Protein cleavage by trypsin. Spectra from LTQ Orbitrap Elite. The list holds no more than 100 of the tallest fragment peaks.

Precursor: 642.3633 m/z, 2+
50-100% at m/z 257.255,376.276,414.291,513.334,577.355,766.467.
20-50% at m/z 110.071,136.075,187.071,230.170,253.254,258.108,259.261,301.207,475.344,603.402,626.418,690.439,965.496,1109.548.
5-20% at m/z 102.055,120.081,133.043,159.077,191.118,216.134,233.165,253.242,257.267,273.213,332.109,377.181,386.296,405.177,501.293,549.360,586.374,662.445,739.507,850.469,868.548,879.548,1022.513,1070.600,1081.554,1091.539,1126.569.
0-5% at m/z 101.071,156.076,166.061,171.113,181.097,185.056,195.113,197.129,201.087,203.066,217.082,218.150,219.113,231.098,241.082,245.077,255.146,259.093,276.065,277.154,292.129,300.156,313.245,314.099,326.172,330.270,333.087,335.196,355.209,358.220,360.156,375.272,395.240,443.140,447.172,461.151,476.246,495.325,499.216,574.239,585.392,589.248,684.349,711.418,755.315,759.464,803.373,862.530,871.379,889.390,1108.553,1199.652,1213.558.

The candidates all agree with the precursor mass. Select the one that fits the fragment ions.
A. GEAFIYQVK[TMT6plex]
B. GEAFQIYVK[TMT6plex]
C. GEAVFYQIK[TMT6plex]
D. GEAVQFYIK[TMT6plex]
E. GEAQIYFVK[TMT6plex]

GEAFIYQVK[TMT6plex], option A. In terms of matched b and y ions, the counts are 8 for A, 6 for B, 3 for C, 3 for D and 4 for E.

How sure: very strong
Peak assignments: 376.276 [y1+], 475.344 [y2+], 603.402 [y3+], 766.467 [y4+], 879.548 [y5+], 187.071 [b2+], 258.108 [b3+], 405.177 [b4+], 585.392 [y3-H2O+], 586.374 [y3-NH3+], 862.530 [y5-NH3+], 159.077 [a2+], 377.181 [a4+], 101.071 [Q immonium], 102.055 [E immonium], 120.081 [F immonium], 136.075 [Y immonium], 230.170 [whole tag]